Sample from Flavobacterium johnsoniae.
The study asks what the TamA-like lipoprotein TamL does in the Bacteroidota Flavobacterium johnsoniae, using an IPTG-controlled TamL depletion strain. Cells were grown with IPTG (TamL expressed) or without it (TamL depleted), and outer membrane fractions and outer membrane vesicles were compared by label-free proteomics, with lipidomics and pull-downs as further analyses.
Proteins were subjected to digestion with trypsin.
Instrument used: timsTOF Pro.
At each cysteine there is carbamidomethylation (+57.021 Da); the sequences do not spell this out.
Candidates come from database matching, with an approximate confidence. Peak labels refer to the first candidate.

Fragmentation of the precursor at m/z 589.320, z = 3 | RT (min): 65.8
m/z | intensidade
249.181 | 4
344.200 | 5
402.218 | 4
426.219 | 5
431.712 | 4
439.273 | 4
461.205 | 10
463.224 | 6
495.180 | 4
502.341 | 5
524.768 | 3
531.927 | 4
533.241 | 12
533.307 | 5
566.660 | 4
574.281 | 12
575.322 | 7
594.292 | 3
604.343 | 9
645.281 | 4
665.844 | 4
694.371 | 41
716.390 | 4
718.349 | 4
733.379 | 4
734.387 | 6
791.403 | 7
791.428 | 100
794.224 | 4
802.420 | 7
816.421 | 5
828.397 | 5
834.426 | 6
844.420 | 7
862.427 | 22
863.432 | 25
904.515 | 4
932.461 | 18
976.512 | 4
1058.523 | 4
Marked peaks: y6 (694.371), y7 (791.428), y8 (904.515), b6 (604.343), b7 (733.379), b8 (862.427), b8²⁺ (431.712), b13²⁺ (718.349), b8-H2O (844.420), a8 (834.426), int PYAEI (574.281), b8 M+1 (863.432)
Proposed peptide: AKGFTVEEIPYAEIAK - 0.90
Modified residues: none
Calculated monoisotopic mass: 1764.9298 Da
Cleavages seen: 6 of 15
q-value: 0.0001
Residues whose order the peaks leave open: A1-V6, Y11-E13, I14-K16